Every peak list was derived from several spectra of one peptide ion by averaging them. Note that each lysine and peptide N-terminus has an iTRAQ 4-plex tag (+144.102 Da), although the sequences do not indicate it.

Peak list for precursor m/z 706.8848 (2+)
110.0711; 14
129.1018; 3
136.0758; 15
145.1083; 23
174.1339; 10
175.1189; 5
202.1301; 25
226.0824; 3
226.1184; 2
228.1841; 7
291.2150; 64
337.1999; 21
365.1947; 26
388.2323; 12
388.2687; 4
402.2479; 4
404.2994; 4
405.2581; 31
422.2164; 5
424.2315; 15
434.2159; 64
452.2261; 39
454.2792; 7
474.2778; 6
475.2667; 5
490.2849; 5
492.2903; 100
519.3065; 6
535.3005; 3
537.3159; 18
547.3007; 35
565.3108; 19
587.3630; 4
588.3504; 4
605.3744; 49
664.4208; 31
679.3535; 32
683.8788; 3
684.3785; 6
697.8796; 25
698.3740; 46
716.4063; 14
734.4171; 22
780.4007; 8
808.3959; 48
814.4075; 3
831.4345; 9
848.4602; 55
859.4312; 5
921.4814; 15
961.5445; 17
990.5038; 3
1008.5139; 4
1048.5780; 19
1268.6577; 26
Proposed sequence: GYSINEISNK
Confidence: 99%
Modifications: only the fixed ones | Calculated mass: 1411.7551 Da | Share of listed intensity explained: 86% | Cleavages seen: 9 of 9 | Protein's organism: Plasmodium falciparum
Identified fragments:
136.0758 → imm. Y
145.1083 → tag ion
174.1339 → a1
202.1301 → b1
291.2150 → y1
337.1999 → a2
365.1947 → b2
388.2323 → y2-NH3
405.2581 → y2
424.2315 → a3
434.2159 → b3-H2O
452.2261 → b3
474.2778 → y3-H2O
475.2667 → y3-NH3
492.2903 → y3
537.3159 → a4
547.3007 → b4-H2O
565.3108 → b4
587.3630 → y4-H2O
588.3504 → y4-NH3
605.3744 → y4
679.3535 → b5
697.8796 → precursor-H2O++
698.3740 → precursor-NH3++
716.4063 → y5-H2O
734.4171 → y5
780.4007 → a6
808.3959 → b6
831.4345 → y6-NH3
848.4602 → y6
921.4814 → b7
961.5445 → y7
990.5038 → b8-H2O
1008.5139 → b8
1048.5780 → y8

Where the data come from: Sample origin: Plasmodium falciparum. Fragmentation used: HCD.